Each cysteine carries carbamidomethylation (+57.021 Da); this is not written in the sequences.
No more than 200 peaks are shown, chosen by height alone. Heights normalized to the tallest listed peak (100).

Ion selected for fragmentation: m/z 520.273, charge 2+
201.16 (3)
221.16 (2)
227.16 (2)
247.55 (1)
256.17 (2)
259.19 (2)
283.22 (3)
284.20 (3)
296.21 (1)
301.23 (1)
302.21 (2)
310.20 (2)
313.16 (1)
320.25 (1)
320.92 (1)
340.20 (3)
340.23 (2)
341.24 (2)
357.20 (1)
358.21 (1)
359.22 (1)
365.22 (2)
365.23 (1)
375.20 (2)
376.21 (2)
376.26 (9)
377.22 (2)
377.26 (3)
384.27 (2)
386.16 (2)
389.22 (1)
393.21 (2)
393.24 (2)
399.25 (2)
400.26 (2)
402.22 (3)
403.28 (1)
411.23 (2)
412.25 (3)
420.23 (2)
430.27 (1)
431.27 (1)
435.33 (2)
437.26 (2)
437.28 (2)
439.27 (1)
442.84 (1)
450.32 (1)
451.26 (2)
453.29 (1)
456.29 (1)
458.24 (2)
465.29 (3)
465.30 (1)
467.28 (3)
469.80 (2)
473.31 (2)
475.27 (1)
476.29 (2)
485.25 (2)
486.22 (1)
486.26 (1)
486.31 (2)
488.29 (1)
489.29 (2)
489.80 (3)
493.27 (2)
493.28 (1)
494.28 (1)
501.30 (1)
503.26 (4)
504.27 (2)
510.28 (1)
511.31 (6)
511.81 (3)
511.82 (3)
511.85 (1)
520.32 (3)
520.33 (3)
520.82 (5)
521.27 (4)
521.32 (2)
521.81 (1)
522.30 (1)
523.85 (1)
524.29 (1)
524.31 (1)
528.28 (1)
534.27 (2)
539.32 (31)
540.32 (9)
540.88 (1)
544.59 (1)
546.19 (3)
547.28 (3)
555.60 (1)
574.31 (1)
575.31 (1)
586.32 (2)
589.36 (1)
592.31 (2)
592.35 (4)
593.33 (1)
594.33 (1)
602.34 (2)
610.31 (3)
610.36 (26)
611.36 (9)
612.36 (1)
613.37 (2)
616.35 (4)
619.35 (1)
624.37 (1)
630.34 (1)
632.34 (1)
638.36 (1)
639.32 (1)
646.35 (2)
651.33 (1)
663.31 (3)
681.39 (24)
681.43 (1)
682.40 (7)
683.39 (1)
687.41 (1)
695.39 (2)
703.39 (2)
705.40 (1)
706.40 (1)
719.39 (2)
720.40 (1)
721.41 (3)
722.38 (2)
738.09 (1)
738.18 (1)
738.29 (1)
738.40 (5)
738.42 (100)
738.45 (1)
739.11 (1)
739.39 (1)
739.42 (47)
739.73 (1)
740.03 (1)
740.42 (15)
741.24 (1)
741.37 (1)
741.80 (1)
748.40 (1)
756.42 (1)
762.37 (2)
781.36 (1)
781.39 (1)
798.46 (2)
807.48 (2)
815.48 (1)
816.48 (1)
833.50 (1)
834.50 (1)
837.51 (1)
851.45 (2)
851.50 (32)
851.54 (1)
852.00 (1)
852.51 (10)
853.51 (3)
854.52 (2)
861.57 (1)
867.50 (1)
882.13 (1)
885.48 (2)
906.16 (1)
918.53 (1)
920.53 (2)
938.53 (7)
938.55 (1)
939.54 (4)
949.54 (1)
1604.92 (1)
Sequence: TSLGAAYGTAK
Reliability: 99%
Alternatives: none close
Molecular formula: C45H74N12O16
Calculated mass: 1038.5346 Da
Matched intensity: 46%
Cleavages seen: 7 of 10
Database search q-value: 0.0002
Protein: V-type proton ATPase subunit c (VMA3, P25515)
Order not shown by the fragments: G8-K11
Identified fragments: 201.16 = y2-NH3; 284.20 = b3-H2O; 376.26 = y4; 377.22 = y4 M+1; 402.22 = a5; 412.25 = b5-H2O; 511.31 = precursor-H2O^2; 539.32 = y5; 540.32 = y5 M+1; 592.35 = y6-H2O; 610.36 = y6; 611.36 = y6 M+1; 663.31 = y7-H2O; 681.39 = y7; 738.42 = y8; 851.50 = y9; 938.53 = y10

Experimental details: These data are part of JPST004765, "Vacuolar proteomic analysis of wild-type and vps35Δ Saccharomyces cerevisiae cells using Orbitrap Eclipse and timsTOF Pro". Species: Saccharomyces cerevisiae. Recorded for this sample: strain: BY4741; material: isolated vacuoles; genotype: wild type; time: stationary phase. Proteins were proteolysed with trypsin. Fragment m/z values are accurate only to about 0.5.